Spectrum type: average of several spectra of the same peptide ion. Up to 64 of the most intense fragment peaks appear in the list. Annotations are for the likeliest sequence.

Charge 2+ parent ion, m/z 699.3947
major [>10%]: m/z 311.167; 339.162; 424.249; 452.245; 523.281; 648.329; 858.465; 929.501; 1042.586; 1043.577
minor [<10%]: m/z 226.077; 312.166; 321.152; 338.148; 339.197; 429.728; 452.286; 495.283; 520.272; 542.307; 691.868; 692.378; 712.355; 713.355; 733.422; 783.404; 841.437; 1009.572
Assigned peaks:
m/z 520.272: y_4
m/z 648.329: y_5
m/z 858.465: y_7
m/z 929.501: y_8
m/z 1042.586: y_9
m/z 841.437: y_7-17
m/z 226.077: b_2-17
m/z 339.162: b_3-17
m/z 452.245: b_4-17
m/z 523.281: b_5-17
m/z 339.197: internal-PIQ
m/z 452.286: internal-PIQL
m/z 712.355: internal-PIQLME
m/z 1043.577: y_9 13C
Putative peptide: QNILAPIQLMEK (90%)
Modifications: none; Molecular formula: C62H108N16O18S; Bonds covered: 5 of 11; Stretches of unproven order: Q1-I3, P6-I7, L9-K12

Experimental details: Sample origin: Zea mays. Ions fragmented via CID.